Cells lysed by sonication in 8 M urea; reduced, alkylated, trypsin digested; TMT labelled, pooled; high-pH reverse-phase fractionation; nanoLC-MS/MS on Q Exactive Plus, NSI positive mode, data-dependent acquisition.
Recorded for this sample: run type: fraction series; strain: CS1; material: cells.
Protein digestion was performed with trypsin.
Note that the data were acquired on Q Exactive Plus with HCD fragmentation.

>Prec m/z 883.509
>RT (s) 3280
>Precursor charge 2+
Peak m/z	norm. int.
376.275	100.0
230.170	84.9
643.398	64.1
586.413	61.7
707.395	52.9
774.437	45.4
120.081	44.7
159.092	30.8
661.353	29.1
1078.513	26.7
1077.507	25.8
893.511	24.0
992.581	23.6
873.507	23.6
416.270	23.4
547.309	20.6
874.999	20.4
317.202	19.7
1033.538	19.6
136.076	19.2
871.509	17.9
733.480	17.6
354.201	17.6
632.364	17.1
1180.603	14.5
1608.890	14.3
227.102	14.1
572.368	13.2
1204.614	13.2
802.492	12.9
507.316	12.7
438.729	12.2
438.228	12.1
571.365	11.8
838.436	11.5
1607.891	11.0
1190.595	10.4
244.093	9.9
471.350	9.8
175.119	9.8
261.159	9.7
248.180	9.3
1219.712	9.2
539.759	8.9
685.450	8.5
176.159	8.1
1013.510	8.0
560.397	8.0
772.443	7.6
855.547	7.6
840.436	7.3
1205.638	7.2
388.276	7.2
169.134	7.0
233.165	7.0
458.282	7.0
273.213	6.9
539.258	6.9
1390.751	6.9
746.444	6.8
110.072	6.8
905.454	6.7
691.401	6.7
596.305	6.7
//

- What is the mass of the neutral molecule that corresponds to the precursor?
  Evaluating 2 × (m/z − 1.00728) gives 1765.003 Da.

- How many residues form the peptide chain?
  Residue count: 11.

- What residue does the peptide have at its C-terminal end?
  K, lysine.

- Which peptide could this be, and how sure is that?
  (tmt)-SVMNIVC(cam)FPIK(tmt), confident

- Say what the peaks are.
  {"imm. F": 120.08, "tag ion": 230.17, "b1": 317.20, "y1": 376.28, "a2": 388.28, "b2": 416.27, "y2-H2O": 471.35, "b3": 547.31, "y3": 586.41, "b4": 661.35, "y4": 733.48, "a5": 746.44, "b5": 774.44, "b6": 873.51, "precursor-NH3^2": 875.00, "y5": 893.51, "y6": 992.58, "b7": 1033.54, "b8": 1180.60, "y8": 1219.71, "b10": 1390.75}

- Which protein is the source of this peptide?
  Selenide, water dikinase (selD, A0A6P1ZGE6), residues 101 to 111.

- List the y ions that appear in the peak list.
  y1, y3, y4, y5, y6 and y8.

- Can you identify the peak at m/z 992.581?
  You are looking at y6 at m/z 992.581, which corresponds to the last 6 residues (VCFPIK), charge 1+.

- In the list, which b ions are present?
  b1, b2, b3, b4, b5, b6, b7, b8 and b10.